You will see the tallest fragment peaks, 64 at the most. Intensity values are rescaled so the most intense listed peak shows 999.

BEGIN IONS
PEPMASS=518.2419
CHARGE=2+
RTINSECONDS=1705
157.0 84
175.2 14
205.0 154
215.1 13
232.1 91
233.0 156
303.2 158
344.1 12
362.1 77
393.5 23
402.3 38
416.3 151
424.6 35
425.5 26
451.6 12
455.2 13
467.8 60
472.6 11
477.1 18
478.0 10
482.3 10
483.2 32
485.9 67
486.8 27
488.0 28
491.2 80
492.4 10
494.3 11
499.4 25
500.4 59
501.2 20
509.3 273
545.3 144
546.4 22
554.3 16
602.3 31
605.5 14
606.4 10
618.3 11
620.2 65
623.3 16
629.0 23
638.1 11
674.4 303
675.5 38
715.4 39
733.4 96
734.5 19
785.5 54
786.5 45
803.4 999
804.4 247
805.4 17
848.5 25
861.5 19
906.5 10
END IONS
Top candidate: TMEEEIAGR - 99%
Calculated mass: 1034.4703 Da | Matched intensity: 84% | Bonds covered: 8 of 8 | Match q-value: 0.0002 | Measured neutral mass: 1034.469 Da | Residues whose order the peaks leave open: none
Explained peaks: 157.0 y1-18, 175.2 y1, 205.0 a2, 232.1 y2, 233.0 b2, 303.2 y3, 362.1 b3, 402.3 y7^2, 416.3 y4, 467.8 y8^2, 491.2 b4, 492.4 b4 M+1, 509.3 p-18^2, 545.3 y5, 546.4 y5 M+1, 602.3 b5-18, 620.2 b5, 674.4 y6, 675.5 y6 M+1, 715.4 b6-18, 733.4 b6, 734.5 b6 M+1, 785.5 y7-18, 803.4 y7, 804.4 b7, 805.4 b7 M+1

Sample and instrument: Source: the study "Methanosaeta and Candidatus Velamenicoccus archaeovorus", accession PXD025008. Experimental condition: run type: fraction series; organism: Methanosaeta and Candidatus Velamenicoccus archaeovorus (enrichment culture); material: cells; medium: methanogenic medium with limonene as carbon source; extract: 10 000 S pellet (10kS cells); fraction: gel slice 02. The digestion used trypsin. Recorded with CID fragmentation (instrument: LTQ Orbitrap Velos). Fragment masses are of low resolution, good to about 0.5 m/z.